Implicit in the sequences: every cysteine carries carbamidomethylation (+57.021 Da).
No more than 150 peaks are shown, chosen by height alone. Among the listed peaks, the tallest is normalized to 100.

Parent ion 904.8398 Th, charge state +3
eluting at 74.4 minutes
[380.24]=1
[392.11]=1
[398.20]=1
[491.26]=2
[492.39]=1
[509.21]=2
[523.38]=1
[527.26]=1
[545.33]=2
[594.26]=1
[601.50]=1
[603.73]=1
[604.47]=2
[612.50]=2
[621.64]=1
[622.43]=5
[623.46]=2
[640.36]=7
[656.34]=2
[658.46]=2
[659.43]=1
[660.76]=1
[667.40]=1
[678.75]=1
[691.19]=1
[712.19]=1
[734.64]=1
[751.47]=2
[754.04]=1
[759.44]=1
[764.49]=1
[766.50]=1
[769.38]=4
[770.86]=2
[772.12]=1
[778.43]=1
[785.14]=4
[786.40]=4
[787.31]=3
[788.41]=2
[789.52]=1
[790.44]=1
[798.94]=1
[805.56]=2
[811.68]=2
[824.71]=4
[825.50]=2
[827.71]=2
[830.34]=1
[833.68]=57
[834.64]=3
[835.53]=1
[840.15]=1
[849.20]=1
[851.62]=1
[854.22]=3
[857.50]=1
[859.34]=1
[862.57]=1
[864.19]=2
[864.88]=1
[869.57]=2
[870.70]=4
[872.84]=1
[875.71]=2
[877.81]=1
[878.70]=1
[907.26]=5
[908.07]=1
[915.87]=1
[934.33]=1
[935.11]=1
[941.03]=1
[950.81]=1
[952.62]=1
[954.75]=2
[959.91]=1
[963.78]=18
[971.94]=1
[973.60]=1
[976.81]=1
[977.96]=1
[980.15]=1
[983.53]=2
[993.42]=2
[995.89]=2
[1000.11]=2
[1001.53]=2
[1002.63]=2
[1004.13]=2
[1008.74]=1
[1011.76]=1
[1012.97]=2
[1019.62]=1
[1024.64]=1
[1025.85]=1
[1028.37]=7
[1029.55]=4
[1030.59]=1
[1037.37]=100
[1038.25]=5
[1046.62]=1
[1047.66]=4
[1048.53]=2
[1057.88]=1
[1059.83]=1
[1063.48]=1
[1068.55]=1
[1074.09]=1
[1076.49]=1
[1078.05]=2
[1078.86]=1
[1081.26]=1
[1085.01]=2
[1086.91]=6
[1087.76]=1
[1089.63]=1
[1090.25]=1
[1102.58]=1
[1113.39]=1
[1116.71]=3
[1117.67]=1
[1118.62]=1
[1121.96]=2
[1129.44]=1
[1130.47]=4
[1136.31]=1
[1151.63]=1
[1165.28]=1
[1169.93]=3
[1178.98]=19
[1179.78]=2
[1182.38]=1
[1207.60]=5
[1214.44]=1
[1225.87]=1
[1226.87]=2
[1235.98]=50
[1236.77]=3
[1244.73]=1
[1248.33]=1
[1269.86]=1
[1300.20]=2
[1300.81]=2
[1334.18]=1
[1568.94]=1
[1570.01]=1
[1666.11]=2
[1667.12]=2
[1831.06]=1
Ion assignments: y5 = 545.33; b7-H2O = 622.43; b7-H2O M+1 = 623.46; b7 = 640.36; b8-H2O = 769.38; y14++ = 785.14; y21+++ = 786.40; y15++ = 833.68; y16++ = 907.26; y17++ = 963.78; y9-H2O = 983.53; y18++ = 1037.37; b10 = 1047.66; b10 M+1 = 1048.53; b20++ = 1085.01; y19++ = 1086.91; y10 = 1116.71; y10 M+1 = 1117.67; y20++ = 1130.47; y21-H2O++ = 1169.93; y21++ = 1178.98; y22++ = 1207.60; y23++ = 1235.98; y15 = 1666.11; y15 M+1 = 1667.12
Putative peptide: LEGGPSVFIFPPNIKDVLMISLTPK
Confidence in the match: very high, 99%
PTMs: none; Elemental formula: C128H206N28O34S; Explained intensity: 63%; Bond coverage: 12 of 24; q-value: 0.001; Measured neutral mass: 2711.498 Da; Termini: one end was not made by the enzyme

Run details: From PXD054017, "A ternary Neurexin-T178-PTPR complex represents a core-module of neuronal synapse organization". The study covers Mus musculus and Rattus norvegicus. The sample: material: brain membrane fraction; genotype: HA-CBLN1 knock-in; treatment: affinity purification with anti-HA-CBLN1; method: Orbitrap Elite, CID top10. Peptides were produced with trypsin as the protease. Fragment masses are of low resolution, good to about 0.5 m/z.